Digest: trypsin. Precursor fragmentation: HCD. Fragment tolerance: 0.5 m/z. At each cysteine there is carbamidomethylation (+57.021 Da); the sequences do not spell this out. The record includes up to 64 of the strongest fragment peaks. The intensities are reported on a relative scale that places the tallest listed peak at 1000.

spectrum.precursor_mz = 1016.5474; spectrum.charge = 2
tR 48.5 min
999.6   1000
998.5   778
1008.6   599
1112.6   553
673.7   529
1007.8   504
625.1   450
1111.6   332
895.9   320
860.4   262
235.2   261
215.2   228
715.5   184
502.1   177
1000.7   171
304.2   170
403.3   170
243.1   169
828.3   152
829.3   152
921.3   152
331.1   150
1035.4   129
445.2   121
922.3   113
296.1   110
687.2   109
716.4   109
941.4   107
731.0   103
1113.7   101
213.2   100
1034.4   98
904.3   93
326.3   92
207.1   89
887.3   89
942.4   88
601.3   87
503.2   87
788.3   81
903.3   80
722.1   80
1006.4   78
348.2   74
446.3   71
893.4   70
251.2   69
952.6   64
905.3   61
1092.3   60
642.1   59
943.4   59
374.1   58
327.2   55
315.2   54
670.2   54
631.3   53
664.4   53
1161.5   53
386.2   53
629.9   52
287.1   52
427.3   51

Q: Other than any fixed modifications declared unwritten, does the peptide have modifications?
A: No, nothing to report.

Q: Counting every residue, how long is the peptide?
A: Length: 19 residues.

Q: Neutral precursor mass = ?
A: The expression (m/z − 1.00728) × 2 evaluates to 2031.080 Da.

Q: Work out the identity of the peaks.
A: 215.2: a2, 243.1: b2, 287.1: y2-17, 296.1: b3-18, 304.2: y2, 386.2: y3-17, 403.3: y3, 502.1: y4, 601.3: y5, 625.1: y11^2, 664.4: y12-18^2, 670.2: b7-17, 673.7: y12^2, 687.2: b7, 715.5: y6, 716.4: y6 13C, 828.3: y7, 893.4: a9, 895.9: y17^2, 903.3: b9-18, 904.3: b9-17, 905.3: b9-17 13C, 921.3: b9, 922.3: b9 13C, 941.4: y8, 998.5: y9, 1006.4: a10, 1007.8: precursor-18^2, 1034.4: b10, 1111.6: y10

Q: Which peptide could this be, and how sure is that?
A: EIAGSDNPHLGLLNVVVER 99%

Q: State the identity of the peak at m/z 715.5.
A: m/z 715.5: y6, the last 6 residues (NVVVER), charge 1+.

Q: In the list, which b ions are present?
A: b2, b7, b9 and b10.

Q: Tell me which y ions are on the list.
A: y2, y3, y4, y5, y6, y7, y8, y9, y10, y11, y12 and y17.